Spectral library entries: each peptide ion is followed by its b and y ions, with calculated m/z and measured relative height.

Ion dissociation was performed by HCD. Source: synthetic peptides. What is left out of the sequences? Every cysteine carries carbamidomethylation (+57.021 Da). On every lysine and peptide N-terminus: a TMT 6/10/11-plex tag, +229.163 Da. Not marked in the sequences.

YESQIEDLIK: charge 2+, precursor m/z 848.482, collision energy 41
376.276	100	y1
393.234	58	b1
489.360	33	y2
522.276	70	b2
602.444	51	y3
609.308	44	b3
717.471	17	y4
737.367	82	b4
846.513	16	y5
850.451	24	b5
959.597	9	y6
979.493	18	b6
1087.656	2	y7
1094.520	86	b7
1174.688	5	y8
1207.604	13	b8
1303.731	3	y9
1320.688	4	b9

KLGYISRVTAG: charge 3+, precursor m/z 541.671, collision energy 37
147.076	32	y2
248.124	14	y3
294.218	80	b1(2+)
347.193	1	y4
350.760	34	b2(2+)
379.270	52	b3(2+)
460.802	100	b4(2+)
517.344	76	b5(2+)
560.860	36	b6(2+)
590.326	18	y6
638.911	5	b7(2+)
688.445	3	b8(2+)
703.410	17	y7
738.969	2	b9(2+)
757.534	2	b3
866.473	11	y8
920.597	3	b4
923.495	30	y9
1033.681	2	b5
1036.579	24	y10
1120.713	1	b6

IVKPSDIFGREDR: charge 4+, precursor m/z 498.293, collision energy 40
175.119	77	y1
288.148	1	y4(2+)
290.146	20	y2
316.659	4	y5(2+)
343.254	19	b1
390.193	6	y6(2+)
400.294	29	b3(2+)
419.188	7	y3
442.323	9	b2
446.735	70	y7(2+)
492.336	4	b5(2+)
504.249	1	y8(2+)
516.949	3	y11(3+)
524.661	2	b10(3+)
547.765	2	y9(2+)
549.850	100	b6(2+)
549.972	5	y12(3+)
567.675	2	b11(3+)
596.291	7	y10(2+)
606.017	11	b12(3+)
708.437	1	b9(2+)
774.920	2	y11(2+)

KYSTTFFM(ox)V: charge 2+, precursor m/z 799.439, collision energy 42
265.122	16	y2
469.789	40	b4(2+)
520.313	100	b5(2+)
587.428	23	b1
593.847	37	b6(2+)
667.381	5	b7(2+)
750.491	8	b2
837.523	10	b3
938.571	12	b4
1039.619	15	b5
1186.687	7	b6

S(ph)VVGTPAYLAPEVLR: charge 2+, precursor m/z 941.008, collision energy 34
175.119	54	y1
288.203	8	y2
387.271	28	y3
397.169	84	b1
496.237	8	b2
564.824	4	y10(2+)
595.305	60	b3
613.367	50	y5
652.327	21	b4
684.404	34	y6
753.375	12	b5
797.488	18	y7
921.464	9	b7
960.551	15	y8
1031.588	4	y9
1084.528	8	b8
1128.641	100	y10
1197.612	7	b9
1229.689	9	y11
1268.649	13	b10
1286.710	54	y12
1385.779	29	y13
1484.847	19	y14

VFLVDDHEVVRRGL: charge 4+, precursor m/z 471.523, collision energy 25
322.526	7	y8(3+)
329.239	8	b1
350.235	2	y6(2+)
360.868	17	y9(3+)
399.211	9	y10(3+)
414.756	4	y7(2+)
432.234	16	y11(3+)
469.928	2	y12(3+)
476.307	49	b2
483.286	27	y8(2+)
540.799	18	y9(2+)
589.391	56	b3
598.313	100	y10(2+)
647.847	35	y11(2+)
688.460	3	b4
704.389	2	y12(2+)
803.486	4	b5
918.513	1	b6

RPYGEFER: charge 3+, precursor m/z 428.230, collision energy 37
175.119	100	y1
193.639	21	b1(2+)
226.119	8	y3(2+)
242.166	1	b2(2+)
304.162	17	y2
323.697	3	b3(2+)
352.208	9	b4(2+)
386.271	6	b1
416.729	100	b5(2+)
449.209	6	y7(2+)
451.230	60	y3
490.264	26	b6(2+)
554.785	29	b7(2+)
580.273	24	y4
637.294	87	y5
800.357	26	y6
832.451	14	b5
897.410	46	y7
979.520	2	b6

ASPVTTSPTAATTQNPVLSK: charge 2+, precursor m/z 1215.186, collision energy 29
301.207	30	b1
376.276	54	y1
388.239	73	b2
463.308	66	y2
576.392	59	y3
584.361	45	b4
685.408	37	b5
772.513	100	y5
786.456	40	b6
873.488	80	b7
886.556	40	y6
1014.615	12	y7
1021.570	11	y18(2+)
1065.086	6	y19(2+)
1071.588	14	b9
1115.662	25	y8
1142.625	28	b10
1213.663	30	b11
1216.710	34	y9
1287.747	29	y10
1314.710	13	b12
1358.784	14	y11
1415.758	10	b13
1459.832	7	y12
1543.817	15	b14
1556.885	67	y13
1643.917	26	y14
1657.859	28	b15
1744.964	13	y15
1846.012	14	y16
1853.981	10	b17
1967.065	6	b18

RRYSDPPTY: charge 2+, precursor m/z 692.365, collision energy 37
182.081	2	y1
283.129	7	y2
380.182	26	y3
386.271	3	b1
396.738	6	b4(2+)
454.251	81	b5(2+)
477.234	100	y4
502.777	1	b6(2+)
542.372	2	b2
792.468	6	b4
907.495	32	b5

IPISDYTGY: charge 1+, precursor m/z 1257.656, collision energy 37
182.081	3	y1
239.103	2	y2
340.150	4	y3
343.254	100	b1
440.307	17	b2
553.391	12	b3
640.423	4	b4
755.450	33	b5
915.409	3	y8
918.513	5	b6
1019.561	2	b7

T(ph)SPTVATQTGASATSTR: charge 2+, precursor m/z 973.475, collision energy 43
175.119	100	y1
276.167	18	y2
363.199	19	y3
411.184	47	b1
464.246	17	y4
498.216	10	b2
535.283	22	y5
622.315	22	y6
693.353	13	y7
750.374	42	y8
795.385	7	b5
851.422	31	y9
866.422	6	b6
979.480	24	y10
1080.528	34	y11
1151.565	49	y12
1250.634	20	y13
1351.681	10	y14
1448.734	33	y15
1535.766	23	y16

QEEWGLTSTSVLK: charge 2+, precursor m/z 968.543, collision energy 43
358.229	94	b1
376.276	100	y1
487.271	87	b2
489.360	55	y2
588.428	13	y3
616.314	88	b3
675.460	16	y4
776.508	6	y5
802.393	23	b4
859.415	45	b5
863.540	9	y6
964.588	7	y7
972.499	16	b6
1073.547	7	b7
1077.672	2	y8
1134.693	5	y9
1160.578	3	b8
1261.626	1	b9
1348.658	2	b10